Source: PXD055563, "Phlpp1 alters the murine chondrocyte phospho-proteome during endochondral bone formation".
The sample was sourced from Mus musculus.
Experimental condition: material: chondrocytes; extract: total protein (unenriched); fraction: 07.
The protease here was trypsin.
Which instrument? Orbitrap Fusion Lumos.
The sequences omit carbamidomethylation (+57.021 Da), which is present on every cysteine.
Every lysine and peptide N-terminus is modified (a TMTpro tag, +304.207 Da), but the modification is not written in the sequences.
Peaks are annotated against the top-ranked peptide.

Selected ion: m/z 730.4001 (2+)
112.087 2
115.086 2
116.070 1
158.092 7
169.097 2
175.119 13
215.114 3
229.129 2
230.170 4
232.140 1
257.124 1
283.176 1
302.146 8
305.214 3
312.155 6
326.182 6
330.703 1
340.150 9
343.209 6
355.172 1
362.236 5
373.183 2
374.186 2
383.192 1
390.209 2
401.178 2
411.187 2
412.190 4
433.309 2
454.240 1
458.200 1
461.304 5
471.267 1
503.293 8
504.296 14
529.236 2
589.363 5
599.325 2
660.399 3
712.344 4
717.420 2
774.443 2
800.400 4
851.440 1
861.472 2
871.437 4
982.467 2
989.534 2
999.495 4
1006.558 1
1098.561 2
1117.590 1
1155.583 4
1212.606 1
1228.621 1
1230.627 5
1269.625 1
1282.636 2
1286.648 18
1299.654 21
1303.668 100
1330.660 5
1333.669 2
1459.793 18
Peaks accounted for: 175.12 y1; 343.21 y3; 471.27 y4; 599.33 y5; 800.40 y8; 871.44 y9; 999.50 y10; 1098.56 y11; 362.24 b1; 461.30 b2; 589.36 b3; 660.40 b4; 717.42 b5; 774.44 b6; 861.47 b7; 989.53 b8; 1117.59 b9; 158.09 y1-NH3; 229.13 y2-NH3; 326.18 y3-NH3; 454.24 y4-NH3; 982.47 y10-NH3; 433.31 a2; 1459.79 prec; 257.12 int. QAG; 401.18 int. GSQQ; 112.09 immonium R-NH3; 305.21 whole tag
Plausible peptides: {"GVQAGGSQQPAR": "99%"}
PTMs: only the fixed ones
Molecular formula: C54[13C]7H103N19[15N]2O20
Calculated mass: 1458.7864 Da
Precursor mass error: -0.5 ppm
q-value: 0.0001
Precursor neutral mass: 1458.786 Da
Order not shown by the fragments: P10-A11